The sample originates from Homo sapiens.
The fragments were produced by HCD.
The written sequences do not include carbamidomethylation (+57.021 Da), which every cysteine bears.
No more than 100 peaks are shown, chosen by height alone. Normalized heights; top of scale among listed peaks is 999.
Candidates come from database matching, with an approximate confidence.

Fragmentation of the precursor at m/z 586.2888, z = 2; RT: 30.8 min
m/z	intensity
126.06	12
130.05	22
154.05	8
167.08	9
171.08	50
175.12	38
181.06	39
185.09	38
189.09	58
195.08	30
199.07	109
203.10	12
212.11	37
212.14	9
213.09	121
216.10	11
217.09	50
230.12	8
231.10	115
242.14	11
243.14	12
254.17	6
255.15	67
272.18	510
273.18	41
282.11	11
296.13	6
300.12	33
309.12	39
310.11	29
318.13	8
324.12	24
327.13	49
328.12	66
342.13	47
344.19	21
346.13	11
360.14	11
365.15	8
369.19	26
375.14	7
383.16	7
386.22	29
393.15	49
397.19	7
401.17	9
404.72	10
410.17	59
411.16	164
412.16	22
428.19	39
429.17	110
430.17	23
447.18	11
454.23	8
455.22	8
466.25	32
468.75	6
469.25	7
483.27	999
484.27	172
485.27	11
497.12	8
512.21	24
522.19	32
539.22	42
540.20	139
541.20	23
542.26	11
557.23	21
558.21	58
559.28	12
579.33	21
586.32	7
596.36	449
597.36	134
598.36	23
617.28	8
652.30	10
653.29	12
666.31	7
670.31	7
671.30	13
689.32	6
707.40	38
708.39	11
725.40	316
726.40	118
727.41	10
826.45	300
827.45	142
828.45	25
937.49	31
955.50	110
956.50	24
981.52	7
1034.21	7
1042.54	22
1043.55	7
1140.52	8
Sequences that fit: {"ESQ(deam)TELPNPR": "high"}
Error: +9.7 ppm | Source protein: Lithostathine-1-beta (REG1B, P48304) | Residues: 24-33 | Precursor neutral mass: 1170.563 Da | Residues whose order the peaks leave open: none
Fragment matches:
- y1, 175.12
- a2, 189.09
- b2-18, 199.07
- internal-Q(deam)T-28, 203.10
- internal-PN, 212.11
- internal-Q(deam)T-18, 213.09
- b2, 217.09
- internal-Q(deam)T, 231.10
- internal-EL, 243.14
- y2-18, 254.17
- y2-17, 255.15
- y2, 272.18
- y2 13C, 273.18
- a3, 318.13
- b3-18, 328.12
- internal-Q(deam)TE-18, 342.13
- internal-TEL, 344.19
- b3, 346.13
- internal-Q(deam)TE, 360.14
- y3-17, 369.19
- y3, 386.22
- y7-18^2+, 404.72
- b4-18, 429.17
- b4-18 13C, 430.17
- b4, 447.18
- internal-ELPN, 454.23
- y4-17, 466.25
- y8-18^2+, 469.25
- y4, 483.27
- y4 13C, 484.27
- y4 13C2, 485.27
- b5-18, 558.21
- y5-17, 579.33
- y5, 596.36
- b6-18, 671.30
- b6, 689.32
- y6-18, 707.40
- y6-18 13C, 708.39
- y6, 725.40
- y6 13C, 726.40
- y6 13C2, 727.41
- y7, 826.45
- y8-18, 937.49
- y8, 955.50
- y8 13C, 956.50
- y9, 1042.54
- y9 13C, 1043.55